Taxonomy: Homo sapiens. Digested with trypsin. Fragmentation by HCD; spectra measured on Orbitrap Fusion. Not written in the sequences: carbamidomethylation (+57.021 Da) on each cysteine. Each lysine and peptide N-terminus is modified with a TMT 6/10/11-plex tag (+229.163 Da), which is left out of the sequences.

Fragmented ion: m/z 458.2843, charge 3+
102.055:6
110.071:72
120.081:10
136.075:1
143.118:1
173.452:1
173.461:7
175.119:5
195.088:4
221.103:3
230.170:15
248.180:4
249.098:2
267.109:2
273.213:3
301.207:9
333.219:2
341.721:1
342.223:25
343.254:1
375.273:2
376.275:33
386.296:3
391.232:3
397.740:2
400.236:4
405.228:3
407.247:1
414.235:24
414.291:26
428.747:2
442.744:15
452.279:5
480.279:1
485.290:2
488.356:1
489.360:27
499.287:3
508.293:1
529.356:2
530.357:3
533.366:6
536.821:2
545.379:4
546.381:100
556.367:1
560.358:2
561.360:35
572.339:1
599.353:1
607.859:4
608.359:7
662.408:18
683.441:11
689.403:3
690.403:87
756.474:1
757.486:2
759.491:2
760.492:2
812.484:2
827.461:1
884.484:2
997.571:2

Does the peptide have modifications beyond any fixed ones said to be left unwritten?
Negative.

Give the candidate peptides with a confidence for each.
ALFEHGLK
ID confidence: 99%

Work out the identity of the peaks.
102.055 imm E | 110.071 imm H | 120.081 imm F | 195.088 int(HG) | 230.170 tag ion | 249.098 int(EH-H2O) | 267.109 int(EH) | 273.213 a1 | 301.207 b1 | 342.223 y4^2+ | 376.275 y1 | 386.296 a2 | 397.740 y5-H2O^2+ | 405.228 b5-H2O^2+ | 414.235 b5^2+ | 414.291 b2 | 442.744 b6^2+ | 452.279 precursor-H2O^3+ | 480.279 y6^2+ | 489.360 y2 | 499.287 b7^2+ | 529.356 y3-NH3 | 533.366 a3 | 536.821 y7^2+ | 546.381 y3 | 561.360 b3 | 662.408 a4 | 683.441 y4 | 690.403 b4 | 812.484 y5 | 827.461 b5 | 884.484 b6 | 997.571 b7

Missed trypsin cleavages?
None were missed.

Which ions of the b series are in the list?
b1, b2, b3, b4, b5, b6 and b7.

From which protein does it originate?
Small G protein signaling modulator 3 (SGSM3, Q96HU1), residues 570 to 577.